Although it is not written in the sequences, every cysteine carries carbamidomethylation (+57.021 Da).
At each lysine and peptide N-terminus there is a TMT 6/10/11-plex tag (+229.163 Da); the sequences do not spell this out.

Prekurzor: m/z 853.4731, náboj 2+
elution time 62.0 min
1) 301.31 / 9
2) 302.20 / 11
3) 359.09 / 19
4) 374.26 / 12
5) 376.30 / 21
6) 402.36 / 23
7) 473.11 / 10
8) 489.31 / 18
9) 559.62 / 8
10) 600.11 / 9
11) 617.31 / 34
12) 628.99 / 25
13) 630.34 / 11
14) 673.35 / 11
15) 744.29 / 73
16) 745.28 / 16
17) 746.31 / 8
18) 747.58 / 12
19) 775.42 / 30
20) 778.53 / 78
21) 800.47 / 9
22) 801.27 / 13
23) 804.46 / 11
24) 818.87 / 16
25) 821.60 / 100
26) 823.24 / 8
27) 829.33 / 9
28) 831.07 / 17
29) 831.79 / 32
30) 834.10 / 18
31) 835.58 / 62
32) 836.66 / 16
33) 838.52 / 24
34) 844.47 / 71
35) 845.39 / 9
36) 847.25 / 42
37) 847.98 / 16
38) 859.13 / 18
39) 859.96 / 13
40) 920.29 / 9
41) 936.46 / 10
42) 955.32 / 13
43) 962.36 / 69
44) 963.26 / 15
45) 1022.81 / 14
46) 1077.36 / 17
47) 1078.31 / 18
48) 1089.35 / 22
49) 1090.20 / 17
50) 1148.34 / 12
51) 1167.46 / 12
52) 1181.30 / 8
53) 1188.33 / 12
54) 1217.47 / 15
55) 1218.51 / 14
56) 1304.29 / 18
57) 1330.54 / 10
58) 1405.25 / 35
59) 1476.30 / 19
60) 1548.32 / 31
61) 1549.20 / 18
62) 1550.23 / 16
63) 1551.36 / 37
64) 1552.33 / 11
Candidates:
  ATVQDDTEQLK, probability 99%
Modified residues: only the fixed ones; Monoisotopic mass: 1704.9300 Da; Intensity explained: 42%; Bonds covered: 8 of 10; Protein: Activity-dependent neuroprotector homeobox protein (Adnp, Q9Z103); Location: 1023-1033; Taxon: Mus musculus; Stretches of unproven order: V3-Q4, T7-E8
Assigned peaks: 376.30 -> y1 +K, 489.31 -> y2 +L, 617.31 -> y3 +Q, 847.25 -> y5 +TE, 962.36 -> y6 +D, 1077.36 -> y7 +D, 1304.29 -> y9 +VQ, 1405.25 -> y10 +T, 628.99 -> b4, 744.29 -> b5 +D, 859.13 -> b6 +D, 1089.35 -> b8 +TE, 1217.47 -> b9 +Q, 1330.54 -> b10 +L, 359.09 -> y1-NH3, 829.33 -> y5-H2O, 374.26 -> a2, 473.11 -> a3, 844.47 -> precursor-H2O 2+, 745.28 -> b5 iso1, 963.26 -> y6 iso1, 1090.20 -> b8 iso1, 1218.51 -> b9 iso1

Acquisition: Species in the dataset: Homo sapiens and Mus musculus. Experimental condition: material: hippocampus; tmt channels: Ubqln2 knockout and wild type littermates mixed; method: TMT10-plex SPS-MS3, Orbitrap Fusion; fraction: 8. Cleaved with trypsin. The technique used to fragment the peptides was CID. The fragment scans are low resolution (about ±0.5 m/z).